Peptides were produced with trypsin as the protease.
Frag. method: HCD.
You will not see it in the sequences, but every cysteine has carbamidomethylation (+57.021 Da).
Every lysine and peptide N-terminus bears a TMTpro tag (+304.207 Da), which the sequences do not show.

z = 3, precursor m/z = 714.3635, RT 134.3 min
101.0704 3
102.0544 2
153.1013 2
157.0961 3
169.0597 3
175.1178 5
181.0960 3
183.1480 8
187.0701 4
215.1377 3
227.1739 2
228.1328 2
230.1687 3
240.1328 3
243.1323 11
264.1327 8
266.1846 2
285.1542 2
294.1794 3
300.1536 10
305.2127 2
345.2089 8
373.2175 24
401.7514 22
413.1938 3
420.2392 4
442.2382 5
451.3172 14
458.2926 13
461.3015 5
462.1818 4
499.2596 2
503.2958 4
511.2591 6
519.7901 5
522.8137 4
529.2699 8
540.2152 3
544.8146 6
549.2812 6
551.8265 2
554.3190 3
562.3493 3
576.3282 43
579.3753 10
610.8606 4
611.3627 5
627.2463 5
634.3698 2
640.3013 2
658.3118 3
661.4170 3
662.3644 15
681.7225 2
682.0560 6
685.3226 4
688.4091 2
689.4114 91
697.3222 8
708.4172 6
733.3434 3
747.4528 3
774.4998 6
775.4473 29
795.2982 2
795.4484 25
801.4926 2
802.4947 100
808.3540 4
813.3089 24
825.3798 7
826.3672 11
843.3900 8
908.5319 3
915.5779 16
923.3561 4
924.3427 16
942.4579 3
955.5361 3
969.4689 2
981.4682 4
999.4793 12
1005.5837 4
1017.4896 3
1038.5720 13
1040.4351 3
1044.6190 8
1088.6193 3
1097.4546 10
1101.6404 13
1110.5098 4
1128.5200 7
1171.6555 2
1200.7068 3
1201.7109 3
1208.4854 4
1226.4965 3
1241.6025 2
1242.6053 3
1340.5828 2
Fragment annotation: y1 +R (175.1178), y3 +PT (373.2175), y4 +S[+79.9663] (540.2152), y5 +S (627.2463), y7 +GE (813.3089), y9 +VQ (1040.4351), y10 +G (1097.4546), y11 +E (1226.4965), b2 +GV (461.3015), b3 +D (576.3282), b4 +L (689.4114), b5 +L (802.4947), b6 +L (915.5779), b7 +E (1044.6190), b8 +G (1101.6404), b9 +V (1200.7068), y4-H3PO4 (442.2382), y5-H3PO4 (529.2699), y6-H3PO4 (658.3118), y7-H2O (795.2982), y8-H3PO4 (843.3900), y8-H2O (923.3561), y8-NH3 (924.3427), y8-H2O²⁺ (462.1818), y9-H3PO4 (942.4579), y10-H3PO4 (999.4793), y11-H3PO4 (1128.5200), y11-H2O (1208.4854), y12-H3PO4 (1241.6025), a4 (661.4170), a5 (774.4998), int GV (157.0961), int EG-H2O (169.0597), int EG (187.0701), int LE-CO (215.1377), int LL (227.1739), int VQ (228.1328), int LE (243.1323), int GVQ (285.1542), int LEG (300.1536), Q immonium (101.0704), E immonium (102.0544), whole tag (305.2127), b9 M+1 (1201.7109), y12-H3PO4 M+1 (1242.6053)
Possible identities:
1. GVDLLLEGVQGESS[+79.9663]PTR, probability 0.98
Chemical formula: C82[13C]7H151N22[15N]2O34P | Matched intensity: 60% | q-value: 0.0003 | Order not fixed by the main ion series: G1-V2, G11-E12, P15-T16